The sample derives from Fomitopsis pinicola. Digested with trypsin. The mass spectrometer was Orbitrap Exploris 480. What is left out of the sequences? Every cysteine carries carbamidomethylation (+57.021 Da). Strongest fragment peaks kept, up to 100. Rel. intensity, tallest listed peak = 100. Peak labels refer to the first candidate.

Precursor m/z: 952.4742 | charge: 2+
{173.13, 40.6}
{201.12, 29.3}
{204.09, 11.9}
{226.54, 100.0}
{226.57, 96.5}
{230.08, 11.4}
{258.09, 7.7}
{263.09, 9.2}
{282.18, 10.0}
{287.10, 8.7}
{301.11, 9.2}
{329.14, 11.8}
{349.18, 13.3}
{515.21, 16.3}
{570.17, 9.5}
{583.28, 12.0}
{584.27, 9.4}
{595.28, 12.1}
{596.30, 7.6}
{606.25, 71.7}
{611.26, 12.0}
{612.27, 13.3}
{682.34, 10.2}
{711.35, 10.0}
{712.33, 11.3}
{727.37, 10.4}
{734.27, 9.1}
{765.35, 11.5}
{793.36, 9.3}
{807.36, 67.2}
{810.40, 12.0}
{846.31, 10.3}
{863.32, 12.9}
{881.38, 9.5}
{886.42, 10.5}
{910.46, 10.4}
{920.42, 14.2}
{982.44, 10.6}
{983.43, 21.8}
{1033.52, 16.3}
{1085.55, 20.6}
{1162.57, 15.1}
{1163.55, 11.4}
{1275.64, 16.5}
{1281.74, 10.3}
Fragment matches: 595.28 = y4; 611.26 = b6-H2O; 612.27 = b6-NH3; 807.36 = y6; 920.42 = y7; 1033.52 = y8; 1162.57 = y9; 1275.64 = y10
Peptide candidates:
* ALSDQNLELIPDYEQR (good)
Mods: none | Formula: C82H130N22O30 | Monoisotopic mass: 1902.9323 Da | Matched intensity: 19% | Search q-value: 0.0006 | Neutral mass: 1902.934 Da | Order taken from the database: A1-N6, P11-D12, Y13-R16